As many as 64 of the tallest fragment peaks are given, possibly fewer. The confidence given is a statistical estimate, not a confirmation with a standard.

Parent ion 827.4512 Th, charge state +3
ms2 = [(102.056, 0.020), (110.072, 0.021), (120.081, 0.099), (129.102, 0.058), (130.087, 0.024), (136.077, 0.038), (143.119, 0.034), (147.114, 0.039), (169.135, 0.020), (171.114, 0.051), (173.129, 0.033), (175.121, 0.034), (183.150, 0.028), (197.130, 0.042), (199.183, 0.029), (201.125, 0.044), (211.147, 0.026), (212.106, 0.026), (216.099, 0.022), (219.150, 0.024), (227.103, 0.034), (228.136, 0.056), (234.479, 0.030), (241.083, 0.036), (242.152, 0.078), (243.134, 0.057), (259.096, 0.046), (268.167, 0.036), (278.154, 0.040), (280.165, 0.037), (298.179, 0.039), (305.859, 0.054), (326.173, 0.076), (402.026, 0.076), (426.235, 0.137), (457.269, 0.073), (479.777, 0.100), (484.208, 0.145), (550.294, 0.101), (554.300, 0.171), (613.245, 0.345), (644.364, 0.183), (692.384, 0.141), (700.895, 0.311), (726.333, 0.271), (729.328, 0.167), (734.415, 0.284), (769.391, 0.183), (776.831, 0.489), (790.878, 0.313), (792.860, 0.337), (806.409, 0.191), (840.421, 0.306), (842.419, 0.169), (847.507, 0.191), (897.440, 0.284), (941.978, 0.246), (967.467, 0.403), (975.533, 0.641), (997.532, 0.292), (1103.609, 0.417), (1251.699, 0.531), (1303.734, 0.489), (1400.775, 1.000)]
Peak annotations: y1 at 147.114 | y2 at 278.154 | y6 at 734.415 | y7 at 847.507 | y9 at 1103.609 | y11 at 1303.734 | y12 at 1400.775 | y12++ at 700.895 | b2 at 171.114 | b10 at 967.467 | y1-H2O at 129.102 | y1-NH3 at 130.087 | y12-NH3++ at 692.384 | a2 at 143.119 | int. LPS-H2O at 280.165 | int. LPS at 298.179 | int. PSLQ at 426.235 | int. LETL at 457.269 | int. PEGAE at 484.208 | int. PEGAEE at 613.245 | imm(E) at 102.056
Candidates, best first:
1) VAIAPEGAEELPSLQQLETLLMK (prob. 90%)
Modifications: none; Molecular formula: C110H186N26O36S; Calculated monoisotopic mass: 2479.3244 Da; Mass error: +3.0 ppm; Explained intensity: 41%; From protein: TPR domain-containing protein (BN1205_079020, B6KAM8); Order not shown by the fragments: V1-A2, I3-E10, S13-L14, E18-L21

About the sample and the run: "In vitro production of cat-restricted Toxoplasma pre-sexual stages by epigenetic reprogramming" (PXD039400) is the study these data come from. Organisms in this study: Homo sapiens and Toxoplasma gondii RH. Sample conditions: strain: RH AP2XII-1 mAID / AP2XI-2 mAID; material: infected human foreskin fibroblast cells; genotype: AP2XII-1 and AP2XI-2 conditional double knockdown (auxin-inducible degron); treatment: indole-3-acetic acid (AP2 depletion); time: 48 h; medium: DMEM with 10% fetal bovine serum. Proteins were digested with trypsin. Instrument | Q Exactive HF.